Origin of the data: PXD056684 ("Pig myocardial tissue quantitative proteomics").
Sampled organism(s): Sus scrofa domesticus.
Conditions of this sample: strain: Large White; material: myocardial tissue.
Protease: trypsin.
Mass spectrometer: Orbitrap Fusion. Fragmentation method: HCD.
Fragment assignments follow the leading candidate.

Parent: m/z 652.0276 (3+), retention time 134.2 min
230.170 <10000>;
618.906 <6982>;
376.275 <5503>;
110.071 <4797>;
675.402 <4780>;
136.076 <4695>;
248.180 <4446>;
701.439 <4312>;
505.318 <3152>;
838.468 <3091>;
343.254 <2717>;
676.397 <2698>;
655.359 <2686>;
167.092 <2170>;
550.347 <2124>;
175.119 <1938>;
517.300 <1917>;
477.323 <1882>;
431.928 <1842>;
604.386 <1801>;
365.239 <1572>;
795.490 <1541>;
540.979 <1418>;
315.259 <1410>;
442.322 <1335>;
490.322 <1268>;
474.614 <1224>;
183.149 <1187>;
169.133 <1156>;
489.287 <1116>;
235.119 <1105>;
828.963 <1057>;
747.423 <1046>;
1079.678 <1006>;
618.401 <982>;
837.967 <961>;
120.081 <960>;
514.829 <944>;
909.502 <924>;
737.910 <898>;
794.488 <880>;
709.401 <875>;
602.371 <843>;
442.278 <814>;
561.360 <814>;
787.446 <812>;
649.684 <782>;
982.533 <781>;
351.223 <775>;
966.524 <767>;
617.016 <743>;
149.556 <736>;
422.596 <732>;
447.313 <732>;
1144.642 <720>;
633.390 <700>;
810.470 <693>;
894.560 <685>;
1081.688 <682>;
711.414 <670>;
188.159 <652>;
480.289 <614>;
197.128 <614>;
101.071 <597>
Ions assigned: 120.081 F immonium, 136.076 Y immonium, 230.170 whole tag, 315.259 a1+, 343.254 b1+, 351.223 y4++, 376.275 y1+, 490.322 b2+, 505.318 y2+, 561.360 b3+, 604.386 y3+, 675.402 b4+, 701.439 y4+, 810.470 a5+, 838.468 b5+, 909.502 b6+, 966.524 b7+
Sequences that fit: {"[TMT6plex]-LFANYAGADTPVEK[TMT6plex]": "99%"}
Modified residues: a TMT 6/10/11-plex tag on the N-terminus and a TMT 6/10/11-plex tag on K14 | Mass error: -0.2 ppm | Matched intensity: 42% | Bond coverage: 11 of 13 | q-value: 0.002 | Neutral mass: 1953.061 Da | Cleavage: one end was not made by the enzyme